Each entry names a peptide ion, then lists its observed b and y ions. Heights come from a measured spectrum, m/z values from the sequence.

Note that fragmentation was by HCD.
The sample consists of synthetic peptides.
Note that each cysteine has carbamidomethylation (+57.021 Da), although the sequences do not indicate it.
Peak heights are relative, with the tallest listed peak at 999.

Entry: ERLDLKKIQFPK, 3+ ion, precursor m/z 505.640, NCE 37
> mz[147.113] = 140 y1
> mz[244.166] = 460 y2
> mz[286.151] = 90 b2
> mz[380.739] = 50 y6(2+)
> mz[391.234] = 150 y3
> mz[399.235] = 20 b3
> mz[442.272] = 160 b7(2+)
> mz[444.787] = 30 y7(2+)
> mz[498.814] = 70 b8(2+)
> mz[514.262] = 999 b4
> mz[519.293] = 60 y4
> mz[562.843] = 30 b9(2+)
> mz[627.346] = 170 b5
> mz[632.377] = 190 y5
> mz[636.377] = 40 b10(2+)
> mz[755.441] = 280 b6
> mz[760.472] = 220 y6
> mz[883.536] = 40 b7
> mz[888.567] = 20 y7

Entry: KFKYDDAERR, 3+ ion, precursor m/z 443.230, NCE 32
> mz[166.114] = 90 y2(2+)
> mz[175.119] = 110 y1
> mz[266.154] = 290 y4(2+)
> mz[276.171] = 70 b2
> mz[323.667] = 220 y5(2+)
> mz[331.220] = 60 y2
> mz[381.180] = 30 y6(2+)
> mz[462.712] = 230 y7(2+)
> mz[526.760] = 559 y8(2+)
> mz[531.300] = 60 y4
> mz[600.294] = 999 y9(2+)
> mz[646.327] = 40 y5
> mz[682.356] = 20 b5
> mz[797.383] = 30 b6
> mz[924.417] = 30 y7

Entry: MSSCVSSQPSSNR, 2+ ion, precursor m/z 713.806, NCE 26
> mz[175.119] = 30 y1
> mz[219.080] = 70 b2
> mz[289.162] = 30 y2
> mz[376.194] = 60 y3
> mz[463.226] = 40 y4
> mz[466.142] = 100 b4
> mz[560.279] = 999 y5
> mz[565.211] = 150 b5
> mz[604.770] = 120 y11(2+)
> mz[648.286] = 50 y12(2+)
> mz[652.243] = 40 b6
> mz[688.337] = 160 y6
> mz[739.275] = 20 b7
> mz[775.369] = 270 y7
> mz[862.401] = 849 y8
> mz[867.333] = 160 b8
> mz[961.470] = 230 y9
> mz[1121.500] = 110 y10
> mz[1208.532] = 90 y11
> mz[1295.564] = 20 y12